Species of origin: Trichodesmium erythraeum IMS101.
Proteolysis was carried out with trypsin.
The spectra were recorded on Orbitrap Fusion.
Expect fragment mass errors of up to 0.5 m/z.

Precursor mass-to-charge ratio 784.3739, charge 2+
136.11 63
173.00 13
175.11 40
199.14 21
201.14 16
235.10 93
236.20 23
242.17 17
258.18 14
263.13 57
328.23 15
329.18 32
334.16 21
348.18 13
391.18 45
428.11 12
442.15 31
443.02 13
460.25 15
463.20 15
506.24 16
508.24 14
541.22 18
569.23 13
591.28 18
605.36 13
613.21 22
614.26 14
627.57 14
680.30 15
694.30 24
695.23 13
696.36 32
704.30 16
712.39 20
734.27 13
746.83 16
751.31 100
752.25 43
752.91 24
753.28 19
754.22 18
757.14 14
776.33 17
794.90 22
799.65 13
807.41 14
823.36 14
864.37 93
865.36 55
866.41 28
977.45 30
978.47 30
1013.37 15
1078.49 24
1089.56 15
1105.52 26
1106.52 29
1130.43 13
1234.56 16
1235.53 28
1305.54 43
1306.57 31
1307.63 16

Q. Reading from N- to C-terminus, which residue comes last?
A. It is arginine (R).

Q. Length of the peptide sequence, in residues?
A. Residue count: 14.

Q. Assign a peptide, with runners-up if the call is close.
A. YVAEQIIGGMDTDR
Probability: 99%

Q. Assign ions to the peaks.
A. [(175.11, "y1+"), (235.10, "a2+"), (263.13, "b2+"), (334.16, "b3+"), (391.18, "y3+"), (463.20, "b4+"), (506.24, "y4+"), (591.28, "b5+"), (694.30, "y6+"), (695.23, "y6+ iso1"), (704.30, "b6+"), (734.27, "y7-NH3+"), (751.31, "y7+"), (752.25, "y7+ iso1"), (864.37, "y8+"), (865.36, "y8+ iso1"), (977.45, "y9+"), (1105.52, "y10+"), (1234.56, "y11+"), (1305.54, "y12+"), (1306.57, "y12+ iso1")]

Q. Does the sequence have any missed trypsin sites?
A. None present.

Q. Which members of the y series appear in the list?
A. y1, y3, y4, y6, y7, y8, y9, y10, y11 and y12.